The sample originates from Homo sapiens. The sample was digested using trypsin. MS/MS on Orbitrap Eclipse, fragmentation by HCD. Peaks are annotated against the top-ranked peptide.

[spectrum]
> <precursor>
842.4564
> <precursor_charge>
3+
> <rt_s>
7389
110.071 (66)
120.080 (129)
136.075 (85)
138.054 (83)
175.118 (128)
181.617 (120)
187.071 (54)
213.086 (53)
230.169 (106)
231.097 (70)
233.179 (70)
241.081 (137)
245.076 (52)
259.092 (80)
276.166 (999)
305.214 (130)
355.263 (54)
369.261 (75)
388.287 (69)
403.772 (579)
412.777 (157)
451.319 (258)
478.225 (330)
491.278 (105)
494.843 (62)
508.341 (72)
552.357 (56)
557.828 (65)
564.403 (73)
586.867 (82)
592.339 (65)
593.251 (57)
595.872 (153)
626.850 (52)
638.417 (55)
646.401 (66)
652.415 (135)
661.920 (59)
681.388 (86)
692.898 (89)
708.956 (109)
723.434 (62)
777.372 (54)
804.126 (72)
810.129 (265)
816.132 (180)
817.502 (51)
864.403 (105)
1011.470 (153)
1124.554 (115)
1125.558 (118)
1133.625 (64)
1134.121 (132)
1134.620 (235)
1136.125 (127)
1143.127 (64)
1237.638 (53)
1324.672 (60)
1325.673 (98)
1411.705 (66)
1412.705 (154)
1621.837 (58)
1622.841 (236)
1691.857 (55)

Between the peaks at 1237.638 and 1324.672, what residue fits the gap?
The two peaks differ by 87.034; this matches serine (S), residue mass 87.032.

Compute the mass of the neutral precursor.
2524.347 Da [(m/z − 1.00728) × 3].

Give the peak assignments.
175.118 -> y1; 276.166 -> y2; 478.225 -> y4; 593.251 -> y5; 777.372 -> y7; 864.403 -> y8; 1011.470 -> y9; 1124.554 -> y10; 1237.638 -> y11; 1324.672 -> y12; 1411.705 -> y13; 1621.837 -> y15; 369.261 -> b1++; 557.828 -> b4++; 403.772 -> b2-H3PO4++; 552.357 -> b5-H3PO4++; 592.339 -> b5-H2O++; 595.872 -> b6-H3PO4++; 652.415 -> b7-H3PO4++; 708.956 -> b8-H3PO4++; 120.080 -> immonium F; 305.214 -> whole tag; 1125.558 -> y10 isotope

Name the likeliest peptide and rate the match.
(+304.21)-K(+304.21)S(+79.97)PLSSILFSALDSDTR
Confidence: 0.99
Next best: none close